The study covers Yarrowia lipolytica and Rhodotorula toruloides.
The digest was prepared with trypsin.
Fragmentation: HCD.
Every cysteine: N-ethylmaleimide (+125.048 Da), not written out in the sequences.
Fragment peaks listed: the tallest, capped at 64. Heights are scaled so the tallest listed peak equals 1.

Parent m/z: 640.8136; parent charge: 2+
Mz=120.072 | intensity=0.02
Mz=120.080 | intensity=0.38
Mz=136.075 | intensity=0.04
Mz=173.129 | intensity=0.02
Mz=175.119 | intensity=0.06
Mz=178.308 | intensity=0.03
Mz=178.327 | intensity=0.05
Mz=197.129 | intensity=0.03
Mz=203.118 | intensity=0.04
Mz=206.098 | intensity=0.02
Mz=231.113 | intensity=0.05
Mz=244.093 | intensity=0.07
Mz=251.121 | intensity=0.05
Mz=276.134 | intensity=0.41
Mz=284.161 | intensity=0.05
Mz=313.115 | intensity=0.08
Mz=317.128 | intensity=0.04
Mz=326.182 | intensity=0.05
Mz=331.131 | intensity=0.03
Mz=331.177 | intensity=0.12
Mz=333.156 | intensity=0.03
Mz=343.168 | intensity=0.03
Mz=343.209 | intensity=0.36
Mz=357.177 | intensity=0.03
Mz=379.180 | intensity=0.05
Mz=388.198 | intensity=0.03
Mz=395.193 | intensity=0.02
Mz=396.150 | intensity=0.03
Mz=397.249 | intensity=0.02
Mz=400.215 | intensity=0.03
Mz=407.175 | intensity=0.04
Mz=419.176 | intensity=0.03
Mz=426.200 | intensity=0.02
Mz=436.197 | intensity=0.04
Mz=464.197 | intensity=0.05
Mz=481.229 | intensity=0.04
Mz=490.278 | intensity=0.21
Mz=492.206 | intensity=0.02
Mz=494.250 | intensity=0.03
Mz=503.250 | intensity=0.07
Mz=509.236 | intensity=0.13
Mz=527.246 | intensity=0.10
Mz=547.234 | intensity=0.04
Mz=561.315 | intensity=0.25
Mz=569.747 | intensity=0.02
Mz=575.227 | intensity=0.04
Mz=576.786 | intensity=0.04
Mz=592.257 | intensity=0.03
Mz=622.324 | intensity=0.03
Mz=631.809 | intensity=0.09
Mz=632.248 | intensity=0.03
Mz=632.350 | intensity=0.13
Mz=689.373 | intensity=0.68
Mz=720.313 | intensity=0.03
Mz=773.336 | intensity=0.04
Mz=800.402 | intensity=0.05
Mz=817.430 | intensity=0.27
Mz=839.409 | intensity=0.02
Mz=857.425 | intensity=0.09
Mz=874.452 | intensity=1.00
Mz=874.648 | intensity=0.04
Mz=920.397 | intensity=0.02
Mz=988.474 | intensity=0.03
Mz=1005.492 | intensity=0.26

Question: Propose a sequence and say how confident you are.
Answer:
* AGFMGQGAAFPAR | 0.99

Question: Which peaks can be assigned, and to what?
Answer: y1 (175.12); y3 (343.21); y4 (490.28); y5 (561.32); y6 (632.35); y7 (689.37); y8 (817.43); y9 (874.45); y10 (1005.49); y10 2+ (503.25); y11 2+ (576.79); b3 (276.13); b4 (407.18); b5 (464.20); b6 (592.26); b8 (720.31); y3-NH3 (326.18); y8-NH3 (800.40); y9-NH3 (857.43); y10-NH3 (988.47); b6-NH3 (575.23); b7-NH3 (632.25); b9-H2O (773.34); a4 (379.18); parent-H2O 2+ (631.81); int MGQ (317.13); Imm-F (120.08)

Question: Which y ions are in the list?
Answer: y1, y3, y4, y5, y6, y7, y8, y9, y10 and y11.

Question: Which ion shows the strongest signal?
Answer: m/z 874.452 is labelled y9, which refers to the last 9 residues (GQGAAFPAR), charge 1+.